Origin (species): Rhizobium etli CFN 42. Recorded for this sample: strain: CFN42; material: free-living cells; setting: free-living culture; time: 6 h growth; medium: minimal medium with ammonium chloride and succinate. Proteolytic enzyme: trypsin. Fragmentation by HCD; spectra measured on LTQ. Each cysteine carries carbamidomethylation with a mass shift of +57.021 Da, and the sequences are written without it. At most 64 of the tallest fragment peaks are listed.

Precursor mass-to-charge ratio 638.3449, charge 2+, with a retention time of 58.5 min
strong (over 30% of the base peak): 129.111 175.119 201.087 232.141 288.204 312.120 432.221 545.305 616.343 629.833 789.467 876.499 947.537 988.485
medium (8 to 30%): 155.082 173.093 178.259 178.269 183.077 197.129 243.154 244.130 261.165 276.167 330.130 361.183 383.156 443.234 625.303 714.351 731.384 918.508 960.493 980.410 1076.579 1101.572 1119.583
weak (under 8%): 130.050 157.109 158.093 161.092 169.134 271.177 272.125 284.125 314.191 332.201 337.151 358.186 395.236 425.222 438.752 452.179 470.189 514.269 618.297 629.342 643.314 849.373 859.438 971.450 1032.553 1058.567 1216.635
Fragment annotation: 175.119 -> y1, 288.204 -> y2, 545.305 -> y4, 918.508 -> y7, 1032.553 -> y8, 1119.583 -> y9, 358.186 -> b3, 618.297 -> b5, 731.384 -> b6, 859.438 -> b7, 988.485 -> b8, 1101.572 -> b9, 157.109 -> y1-H2O, 158.093 -> y1-NH3, 271.177 -> y2-NH3, 714.351 -> b6-NH3, 960.493 -> a8, 629.342 -> precursor-H2O++, 629.833 -> precursor-NH3++
Candidates, best first:
* RSNPYLQEIR [confident, 99%]
Elemental formula: C55H90N18O17 | Calculated mass: 1274.6731 Da | Mass error: +1.7 ppm | Share of listed intensity explained: 30% | Bond coverage: 8 of 9 | From protein: Hydrolase protein (RHE_CH03013, Q2K5V6) | Protein positions: 206-215 | Neutral mass: 1274.675 Da | Residues whose order the peaks leave open: P4-Y5